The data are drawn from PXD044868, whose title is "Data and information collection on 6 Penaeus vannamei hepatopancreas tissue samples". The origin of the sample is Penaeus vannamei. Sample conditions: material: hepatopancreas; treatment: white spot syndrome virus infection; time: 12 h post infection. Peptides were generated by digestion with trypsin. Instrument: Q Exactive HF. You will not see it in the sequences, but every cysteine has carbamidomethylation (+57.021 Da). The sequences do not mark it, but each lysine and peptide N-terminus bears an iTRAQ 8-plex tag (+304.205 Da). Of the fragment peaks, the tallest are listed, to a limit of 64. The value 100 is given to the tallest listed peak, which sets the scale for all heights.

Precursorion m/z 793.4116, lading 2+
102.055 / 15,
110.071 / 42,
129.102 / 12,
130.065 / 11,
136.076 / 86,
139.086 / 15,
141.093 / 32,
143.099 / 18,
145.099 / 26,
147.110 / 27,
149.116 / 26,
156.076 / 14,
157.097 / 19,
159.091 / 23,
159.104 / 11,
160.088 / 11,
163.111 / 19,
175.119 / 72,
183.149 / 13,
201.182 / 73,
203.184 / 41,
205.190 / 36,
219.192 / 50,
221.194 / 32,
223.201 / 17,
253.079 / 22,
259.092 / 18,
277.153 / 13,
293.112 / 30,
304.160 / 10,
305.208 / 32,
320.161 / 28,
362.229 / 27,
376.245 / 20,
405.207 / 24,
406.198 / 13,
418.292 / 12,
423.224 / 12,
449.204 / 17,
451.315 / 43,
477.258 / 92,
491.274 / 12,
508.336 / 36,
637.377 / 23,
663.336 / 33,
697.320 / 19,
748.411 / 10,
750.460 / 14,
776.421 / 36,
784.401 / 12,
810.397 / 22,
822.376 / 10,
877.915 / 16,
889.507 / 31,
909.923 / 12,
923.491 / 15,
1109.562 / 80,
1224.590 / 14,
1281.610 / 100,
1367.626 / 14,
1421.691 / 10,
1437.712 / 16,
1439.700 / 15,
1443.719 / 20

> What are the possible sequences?
GDWLLYETER, high

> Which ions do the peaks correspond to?
102.055 [Imm-E] | 136.076 [Imm-Y] | 159.091 [Imm-W] | 175.119 [y1] | 304.160 [y2] | 362.229 [b1] | 405.207 [y3] | 406.198 [internal LYE] | 477.258 [b2] | 663.336 [b3] | 697.320 [y5] | 776.421 [b4] | 784.401 [precursor-H2O^2+] | 810.397 [y6] | 889.507 [b5] | 923.491 [y7] | 1109.562 [y8] | 1224.590 [y9]

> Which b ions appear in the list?
b1, b2, b3, b4 and b5.

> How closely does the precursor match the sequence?
-0.3 ppm, based on a calculated m/z of 793.4118.

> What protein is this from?
Dipeptidyl peptidase 1 (B8XGG3), residues 33 to 42; the same sequence is also encoded elsewhere (other genes: 1).

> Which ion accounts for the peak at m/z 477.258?
The peak at m/z 477.258 is assigned to b2, which represents the first 2 residues (GD), charge 1+.